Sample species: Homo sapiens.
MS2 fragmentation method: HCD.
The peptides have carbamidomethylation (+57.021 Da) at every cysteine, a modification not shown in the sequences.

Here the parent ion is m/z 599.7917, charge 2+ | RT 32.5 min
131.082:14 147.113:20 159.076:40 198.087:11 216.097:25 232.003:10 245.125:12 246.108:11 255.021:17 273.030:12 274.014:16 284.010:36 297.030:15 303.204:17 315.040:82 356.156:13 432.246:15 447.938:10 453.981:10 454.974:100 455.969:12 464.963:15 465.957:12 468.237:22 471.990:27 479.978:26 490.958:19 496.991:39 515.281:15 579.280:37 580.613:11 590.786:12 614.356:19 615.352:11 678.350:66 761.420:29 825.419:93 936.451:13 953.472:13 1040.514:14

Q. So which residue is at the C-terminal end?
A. Lysine [K].

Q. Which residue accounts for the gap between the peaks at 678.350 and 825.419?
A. Delta = 147.069; match: phenylalanine (F) (residue mass 147.068).

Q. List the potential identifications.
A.
  TGSQFVM[Oxidation]EGVK (confidence 99%)

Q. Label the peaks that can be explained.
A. y7 at 825.419, y6 at 678.350, b2 at 159.076, y5 at 579.280, y7-CH4SO at 761.420, int(SQ) at 216.097, y8-H2O^2+ at 468.237, y1 at 147.113, y3 at 303.204, y4 at 432.246, y5-CH4SO at 515.281, y9 at 1040.514, a2 at 131.082, b4-H2O at 356.156, y8-NH3 at 936.451, y8 at 953.472, parent-H2O^2+ at 590.786, b3 at 246.108, int(SQ-H2O) at 198.087

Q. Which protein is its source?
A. Sec1 family domain-containing protein 1 (SCFD1, Q8WVM8), residues 526 to 536.

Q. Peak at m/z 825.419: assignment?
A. For m/z 825.419, the assignment is y7: the last 7 residues (FVMEGVK), charge 1+.